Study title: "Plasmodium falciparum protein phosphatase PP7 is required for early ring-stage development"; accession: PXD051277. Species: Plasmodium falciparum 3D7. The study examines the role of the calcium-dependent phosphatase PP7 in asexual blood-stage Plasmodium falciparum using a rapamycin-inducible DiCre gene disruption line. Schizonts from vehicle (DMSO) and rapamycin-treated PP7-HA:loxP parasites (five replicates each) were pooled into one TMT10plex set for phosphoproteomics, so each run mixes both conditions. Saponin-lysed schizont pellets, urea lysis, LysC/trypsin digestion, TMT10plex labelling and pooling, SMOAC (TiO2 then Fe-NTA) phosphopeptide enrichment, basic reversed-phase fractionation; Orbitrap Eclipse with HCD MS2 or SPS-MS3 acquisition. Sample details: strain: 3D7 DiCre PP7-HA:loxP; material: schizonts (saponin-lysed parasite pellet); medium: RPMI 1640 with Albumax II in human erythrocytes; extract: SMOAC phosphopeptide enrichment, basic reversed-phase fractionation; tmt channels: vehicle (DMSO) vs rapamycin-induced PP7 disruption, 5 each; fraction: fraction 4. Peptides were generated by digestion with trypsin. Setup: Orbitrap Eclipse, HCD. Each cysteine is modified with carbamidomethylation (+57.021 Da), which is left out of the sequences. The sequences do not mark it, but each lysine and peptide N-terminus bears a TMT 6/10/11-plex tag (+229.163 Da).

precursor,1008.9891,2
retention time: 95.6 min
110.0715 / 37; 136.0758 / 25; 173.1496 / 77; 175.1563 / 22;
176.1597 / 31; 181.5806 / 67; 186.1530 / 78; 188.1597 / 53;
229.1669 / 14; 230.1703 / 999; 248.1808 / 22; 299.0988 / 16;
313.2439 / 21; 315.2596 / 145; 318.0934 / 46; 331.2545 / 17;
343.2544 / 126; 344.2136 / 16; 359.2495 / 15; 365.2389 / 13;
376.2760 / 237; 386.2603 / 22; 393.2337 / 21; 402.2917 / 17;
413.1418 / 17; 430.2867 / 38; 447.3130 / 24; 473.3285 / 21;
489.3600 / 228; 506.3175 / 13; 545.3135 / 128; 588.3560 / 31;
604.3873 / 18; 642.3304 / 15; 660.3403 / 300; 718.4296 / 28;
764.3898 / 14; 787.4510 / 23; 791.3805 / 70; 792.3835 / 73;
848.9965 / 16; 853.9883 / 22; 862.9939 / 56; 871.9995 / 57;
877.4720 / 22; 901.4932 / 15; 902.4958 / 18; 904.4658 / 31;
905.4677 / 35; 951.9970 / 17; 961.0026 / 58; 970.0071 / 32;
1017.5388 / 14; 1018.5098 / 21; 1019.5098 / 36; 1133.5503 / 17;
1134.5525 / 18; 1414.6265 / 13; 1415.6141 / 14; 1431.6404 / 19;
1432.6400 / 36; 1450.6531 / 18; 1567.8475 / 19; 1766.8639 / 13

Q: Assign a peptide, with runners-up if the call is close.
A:
1) ISDDMLNNS[Phospho]NDIK	0.99

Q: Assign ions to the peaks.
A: y_1 (376.28), y_2 (489.36), y_3 (604.39), y_4 (718.43), b_1 (343.25), b_2 (430.29), b_3 (545.31), b_4 (660.34), b_5 (791.38), b_6 (904.47), b_7 (1018.51), y_1-NH3 (359.25), y_5-H3PO4 (787.45), y_6-H3PO4 (901.49), b_4-H2O (642.33), a_1 (315.26), a_2 (402.29), int. SDD (318.09), cleaved tag (230.17), b_6 M+1 (905.47)

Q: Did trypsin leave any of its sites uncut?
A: The peptide contains none.